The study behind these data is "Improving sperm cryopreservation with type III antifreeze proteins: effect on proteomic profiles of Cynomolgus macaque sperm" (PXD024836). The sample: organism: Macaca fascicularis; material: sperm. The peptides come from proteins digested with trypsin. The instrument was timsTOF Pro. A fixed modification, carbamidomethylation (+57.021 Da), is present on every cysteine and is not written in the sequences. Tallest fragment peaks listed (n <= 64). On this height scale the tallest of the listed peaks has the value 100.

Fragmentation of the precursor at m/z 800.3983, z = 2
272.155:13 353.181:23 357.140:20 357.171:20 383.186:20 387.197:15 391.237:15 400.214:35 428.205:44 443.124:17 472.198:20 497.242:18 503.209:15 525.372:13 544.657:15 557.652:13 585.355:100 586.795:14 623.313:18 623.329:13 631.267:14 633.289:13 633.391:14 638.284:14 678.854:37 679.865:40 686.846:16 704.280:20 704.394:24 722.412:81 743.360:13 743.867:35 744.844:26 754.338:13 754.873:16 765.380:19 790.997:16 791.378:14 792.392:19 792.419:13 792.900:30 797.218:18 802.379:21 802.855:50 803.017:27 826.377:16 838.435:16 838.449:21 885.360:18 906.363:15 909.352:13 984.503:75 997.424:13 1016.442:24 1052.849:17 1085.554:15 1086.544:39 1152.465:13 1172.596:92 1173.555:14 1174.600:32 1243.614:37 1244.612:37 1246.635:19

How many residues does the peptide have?
A total of 15 residues.

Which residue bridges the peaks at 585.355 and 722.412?
With a residue mass of 137.059, histidine (H) matches the gap of 137.057.

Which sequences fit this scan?
1) GGEIASTFDHPELVK (99%)

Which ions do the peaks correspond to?
b4 357.17
a5 400.21
b5 428.21
y5 585.36
y10^2 586.80
y12^2 678.85
y6 722.41
y8 984.50
b10-H2O 997.42
y9 1085.55
y11 1243.61
y11 iso1 1244.61